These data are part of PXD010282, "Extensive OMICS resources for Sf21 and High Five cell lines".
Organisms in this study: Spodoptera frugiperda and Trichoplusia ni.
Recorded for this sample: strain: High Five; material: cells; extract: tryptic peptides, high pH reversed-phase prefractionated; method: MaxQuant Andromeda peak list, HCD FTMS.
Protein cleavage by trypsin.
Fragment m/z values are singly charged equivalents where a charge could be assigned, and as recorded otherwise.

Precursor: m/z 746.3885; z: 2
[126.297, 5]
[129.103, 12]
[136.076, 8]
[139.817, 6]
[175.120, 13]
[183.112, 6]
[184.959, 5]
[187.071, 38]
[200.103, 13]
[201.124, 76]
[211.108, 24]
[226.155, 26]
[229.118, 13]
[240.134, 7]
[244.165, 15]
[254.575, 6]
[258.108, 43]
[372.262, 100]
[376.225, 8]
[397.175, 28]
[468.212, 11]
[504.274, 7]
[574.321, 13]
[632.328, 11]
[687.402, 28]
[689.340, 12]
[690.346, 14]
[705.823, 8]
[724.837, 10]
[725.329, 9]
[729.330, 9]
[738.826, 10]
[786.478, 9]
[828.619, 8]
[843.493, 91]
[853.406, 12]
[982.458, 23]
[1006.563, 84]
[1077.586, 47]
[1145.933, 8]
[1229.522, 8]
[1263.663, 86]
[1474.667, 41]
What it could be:
* EVGEAYGVLSDPKK, probability 95%
PTMs: none
Molecular formula: C66H106N16O23
Matched intensity: 74%
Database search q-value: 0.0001
Explained peaks:
- 129.103: y1-H2O
- 136.076: immonium Y
- 187.071: int GE
- 201.124: a2
- 211.108: b2-H2O
- 226.155: int PK
- 229.118: b2
- 258.108: int GEA
- 372.262: y3
- 397.175: b4-H2O
- 468.212: b5-H2O
- 574.321: y5
- 632.328: y12++
- 687.402: y6
- 786.478: y7
- 843.493: y8
- 1006.563: y9
- 1077.586: y10
- 1263.663: y12